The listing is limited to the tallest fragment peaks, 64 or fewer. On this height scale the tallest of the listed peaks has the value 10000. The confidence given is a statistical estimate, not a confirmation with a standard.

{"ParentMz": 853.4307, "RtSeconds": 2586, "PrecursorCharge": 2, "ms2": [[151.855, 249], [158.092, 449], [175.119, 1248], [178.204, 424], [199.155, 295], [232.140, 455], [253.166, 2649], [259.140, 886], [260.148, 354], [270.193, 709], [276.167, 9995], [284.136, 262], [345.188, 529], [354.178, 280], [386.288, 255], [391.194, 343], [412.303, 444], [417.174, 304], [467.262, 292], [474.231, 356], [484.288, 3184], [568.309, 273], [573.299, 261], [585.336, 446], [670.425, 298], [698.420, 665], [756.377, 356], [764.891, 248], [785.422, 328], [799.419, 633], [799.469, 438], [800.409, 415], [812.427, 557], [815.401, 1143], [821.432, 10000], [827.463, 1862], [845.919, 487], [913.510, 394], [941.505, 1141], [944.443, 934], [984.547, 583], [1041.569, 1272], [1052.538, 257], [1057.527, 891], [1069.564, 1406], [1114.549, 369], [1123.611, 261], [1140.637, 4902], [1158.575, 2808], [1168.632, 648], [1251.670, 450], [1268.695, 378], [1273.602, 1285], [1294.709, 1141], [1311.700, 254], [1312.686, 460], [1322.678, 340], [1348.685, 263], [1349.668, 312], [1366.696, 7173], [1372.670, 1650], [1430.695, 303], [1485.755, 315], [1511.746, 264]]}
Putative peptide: IRVDTLENQVM[Oxidation]DTR
Certainty: 99%
Molecular formula: C69H120N22O26S
Theoretical neutral mass: 1704.8465 Da
Share of listed intensity explained: 84%
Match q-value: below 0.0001
Protein match: Glutathione S-transferase Mu 3 (Gstm3, P19639)
Location: 95-108
Protein's organism: Mus musculus
Fragment assignments:
- y1-17, 158.092
- y1, 175.119
- b2-17, 253.166
- y2-17, 259.140
- b2, 270.193
- y2, 276.167
- y3, 391.194
- b4-17, 467.262
- y4-64, 474.231
- b4, 484.288
- b5-17, 568.309
- y5-64, 573.299
- b5, 585.336
- a6, 670.425
- b6, 698.420
- a7, 799.469
- y7-64, 815.401
- p-64(2+), 821.432
- b7, 827.463
- a8, 913.510
- b8, 941.505
- y8-64, 944.443
- a9, 1041.569
- b9-17, 1052.538
- y9-64, 1057.527
- b9, 1069.564
- a10, 1140.637
- y10-64, 1158.575
- b10, 1168.632
- b11-64, 1251.670
- y11-64, 1273.602
- b12-64, 1366.696
- y12-64, 1372.670
- b12, 1430.695

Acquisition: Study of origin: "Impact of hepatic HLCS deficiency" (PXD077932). The sample was taken from Mus musculus. Experimental condition: run type: fraction series; material: liver; genotype: Hlcs floxed; time: 24 h fasted; tmt mix: eGFP-injected control and iCre-injected Hlcs liver knockout; fraction: 13. Digestion enzyme: trypsin. Instrument: Orbitrap Fusion Lumos (fragmentation by HCD).